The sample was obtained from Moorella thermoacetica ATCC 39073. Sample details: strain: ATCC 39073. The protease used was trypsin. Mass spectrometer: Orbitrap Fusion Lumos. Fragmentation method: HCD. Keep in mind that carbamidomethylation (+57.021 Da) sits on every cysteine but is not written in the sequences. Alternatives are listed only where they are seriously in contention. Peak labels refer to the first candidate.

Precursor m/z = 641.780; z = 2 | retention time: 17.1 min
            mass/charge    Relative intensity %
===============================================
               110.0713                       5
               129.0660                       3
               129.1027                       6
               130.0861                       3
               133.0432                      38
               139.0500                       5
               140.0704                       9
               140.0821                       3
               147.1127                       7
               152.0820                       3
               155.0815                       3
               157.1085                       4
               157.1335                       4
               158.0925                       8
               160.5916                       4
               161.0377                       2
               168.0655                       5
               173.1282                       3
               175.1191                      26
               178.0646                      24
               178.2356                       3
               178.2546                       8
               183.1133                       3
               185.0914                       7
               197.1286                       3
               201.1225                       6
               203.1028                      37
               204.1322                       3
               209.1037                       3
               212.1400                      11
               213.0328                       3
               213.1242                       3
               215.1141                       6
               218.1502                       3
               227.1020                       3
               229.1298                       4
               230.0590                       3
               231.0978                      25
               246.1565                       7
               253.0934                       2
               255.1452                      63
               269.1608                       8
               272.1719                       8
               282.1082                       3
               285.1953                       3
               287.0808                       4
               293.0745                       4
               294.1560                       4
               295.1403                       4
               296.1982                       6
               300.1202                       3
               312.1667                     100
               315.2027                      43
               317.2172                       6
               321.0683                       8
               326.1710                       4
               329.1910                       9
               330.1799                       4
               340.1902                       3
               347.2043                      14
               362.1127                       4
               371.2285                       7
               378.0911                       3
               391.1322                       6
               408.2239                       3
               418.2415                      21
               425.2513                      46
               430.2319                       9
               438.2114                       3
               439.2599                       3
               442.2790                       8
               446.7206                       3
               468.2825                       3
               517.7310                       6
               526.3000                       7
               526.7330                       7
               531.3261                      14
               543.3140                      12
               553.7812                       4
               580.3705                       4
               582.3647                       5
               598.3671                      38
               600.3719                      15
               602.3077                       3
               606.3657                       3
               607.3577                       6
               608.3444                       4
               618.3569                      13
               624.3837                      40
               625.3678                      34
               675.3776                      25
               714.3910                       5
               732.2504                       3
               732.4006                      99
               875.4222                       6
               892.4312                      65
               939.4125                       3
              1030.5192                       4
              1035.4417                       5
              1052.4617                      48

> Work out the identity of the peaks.
y(1) (175.1191) | y(2) (246.1565) | y(3) (347.2043) | y(4) (418.2415) | y(5) (531.3261) | y(6) (618.3569) | y(7) (675.3776) | y(8) (732.4006) | y(9) (892.4312) | y(9)++ (446.7206) | y(10) (1052.4617) | y(10)++ (526.7330) | b(2) (231.0978) | b(3) (391.1322) | y(1)-H2O (157.1085) | y(1)-NH3 (158.0925) | y(2)-NH3 (229.1298) | y(3)-H2O (329.1910) | y(3)-NH3 (330.1799) | y(8)-H2O (714.3910) | y(10)-NH3 (1035.4417) | y(10)-H2O++ (517.7310) | a(2) (203.1028) | int. CGGS (362.1127) | int. CCG (378.0911) | imm(C(cam)) (133.0432)

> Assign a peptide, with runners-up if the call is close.
TECCGGSLATAR
Confidence: high
Runners-up: nothing close

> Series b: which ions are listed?
b2 and b3.

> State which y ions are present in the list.
y1, y2, y3, y4, y5, y6, y7, y8, y9 and y10.

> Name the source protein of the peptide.
Cysteine-rich domain-containing protein (Moth_0810, Q2RKB1), residues 188 to 199; number of other genes with the same peptide: 1.